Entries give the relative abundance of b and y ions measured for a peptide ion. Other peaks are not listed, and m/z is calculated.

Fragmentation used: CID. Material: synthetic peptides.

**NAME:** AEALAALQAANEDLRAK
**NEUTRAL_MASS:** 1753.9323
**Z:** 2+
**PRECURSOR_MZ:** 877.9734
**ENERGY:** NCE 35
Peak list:
272.124 (7) = b3; 374.251 (12) = y3; 385.208 (9) = b4; 456.245 (20) = b5; 487.335 (54) = y4; 527.282 (33) = b6; 558.294 (2) = y10++; 602.362 (21) = y5; 614.836 (4) = y11++; 640.366 (27) = b7;
650.354 (12) = y12++; 685.873 (25) = y13++; 731.405 (14) = y6; 742.415 (25) = y14++; 768.425 (17) = b8; 769.402 (16) = b15++; 777.934 (42) = y15++; 804.921 (1) = b16++; 839.462 (23) = b9; 842.455 (5) = y16++;
845.448 (44) = y7; 910.499 (10) = b10; 916.485 (62) = y8; 987.522 (100) = y9; 1024.542 (3) = b11; 1115.580 (78) = y10; 1153.585 (22) = b12; 1228.664 (63) = y11; 1268.612 (13) = b13; 1299.702 (47) = y12;
1370.739 (31) = y13; 1381.696 (3) = b14; 1537.797 (12) = b15; 1608.834 (6) = b16

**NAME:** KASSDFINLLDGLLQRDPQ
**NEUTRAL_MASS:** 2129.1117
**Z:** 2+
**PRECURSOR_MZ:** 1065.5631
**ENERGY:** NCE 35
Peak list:
359.156 (1) = y3; 374.203 (1) = b4; 488.759 (1) = b9++; 489.230 (5) = b5; 515.257 (3) = y4; 521.270 (1) = y9++; 545.301 (1) = b10++; 631.325 (1) = b12++; 634.354 (1) = y11++; 636.299 (2) = b6;
643.316 (3) = y5; 691.375 (1) = y12++; 744.409 (1) = b14++; 749.383 (4) = b7; 756.400 (7) = y6; 808.438 (1) = b15++; 821.452 (1) = y14++; 863.426 (2) = b8; 869.484 (2) = y7; 878.965 (1) = y15++;
886.489 (5) = b16++; 922.481 (1) = y16++; 926.505 (57) = y8; 944.002 (100) = b17++; 976.510 (4) = b9; 992.529 (7) = b18++; 1001.516 (5) = y18++; 1041.532 (10) = y9; 1089.594 (5) = b10; 1154.616 (8) = y10;
1204.621 (45) = b11; 1261.642 (1) = b12; 1267.700 (5) = y11; 1374.726 (4) = b13; 1381.743 (10) = y12; 1487.810 (4) = b14; 1494.828 (3) = y13; 1615.869 (2) = b15; 1641.896 (9) = y14; 1756.923 (1) = y15;
1771.970 (1) = b16; 1843.955 (1) = y16; 1886.997 (8) = b17; 1930.987 (1) = y17; 1984.050 (1) = b18

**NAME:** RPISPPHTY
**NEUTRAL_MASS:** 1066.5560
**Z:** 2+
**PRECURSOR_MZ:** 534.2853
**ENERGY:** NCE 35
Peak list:
182.081 (9) = y1; 254.161 (1) = b2; 259.124 (1) = y4++; 276.169 (1) = b5++; 283.129 (5) = y2; 324.695 (2) = b6++; 351.166 (1) = y6++; 367.245 (3) = b3; 393.224 (21) = b7++; 407.708 (3) = y7++;
420.188 (4) = y3; 443.748 (100) = b8++; 454.277 (6) = b4; 517.241 (21) = y4; 551.330 (1) = b5; 614.293 (4) = y5; 648.383 (2) = b6; 701.325 (3) = y6; 785.442 (8) = b7; 814.409 (1) = y7;
886.489 (4) = b8; 911.462 (2) = y8

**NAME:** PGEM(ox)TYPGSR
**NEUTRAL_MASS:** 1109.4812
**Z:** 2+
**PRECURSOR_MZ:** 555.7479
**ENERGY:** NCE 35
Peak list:
155.081 (1) = b2; 175.119 (2) = y1; 262.151 (1) = y2; 284.124 (13) = b3; 290.148 (1) = y5++; 319.172 (5) = y3; 414.189 (3) = y7++; 416.225 (100) = y4; 431.159 (17) = b4; 478.711 (2) = y8++;
507.221 (1) = y9++; 532.207 (5) = b5; 579.289 (28) = y5; 680.336 (34) = y6; 695.271 (13) = b6; 792.323 (2) = b7; 827.372 (17) = y7; 849.345 (1) = b8; 936.377 (1) = b9; 956.414 (7) = y8;
1013.436 (18) = y9

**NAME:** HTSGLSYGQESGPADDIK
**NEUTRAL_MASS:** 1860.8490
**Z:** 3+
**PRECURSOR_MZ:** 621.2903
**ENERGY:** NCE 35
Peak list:
188.116 (1) = y3++; 239.114 (1) = b2; 248.629 (1) = b5++; 260.197 (15) = y2; 281.148 (1) = y5++; 292.145 (2) = b6++; 326.146 (2) = b3; 329.674 (14) = y6++; 358.185 (9) = y7++; 373.677 (4) = b7++;
375.224 (13) = y3; 383.167 (2) = b4; 401.701 (10) = y8++; 402.188 (26) = b8++; 466.217 (25) = b9++; 466.222 (25) = y9++; 490.251 (18) = y4; 496.251 (21) = b5; 530.738 (87) = b10++; 558.762 (16) = y11++;
561.288 (8) = y5; 574.254 (54) = b11++; 583.283 (49) = b6; 602.765 (90) = b12++; 640.294 (15) = y12++; 651.291 (2) = b13++; 658.341 (67) = y6; 683.810 (3) = y13++; 686.810 (9) = b14++; 715.362 (82) = y7;
740.352 (2) = y14++; 744.323 (22) = b15++; 746.347 (36) = b7; 768.862 (2) = y15++; 801.837 (34) = b16++; 802.394 (100) = y8; 803.368 (51) = b8; 812.378 (2) = y16++; 858.379 (89) = b17++; 931.427 (42) = b9;
931.437 (42) = y9; 1059.495 (3) = y10; 1060.469 (9) = b10; 1116.517 (3) = y11; 1147.501 (3) = b11; 1204.523 (6) = b12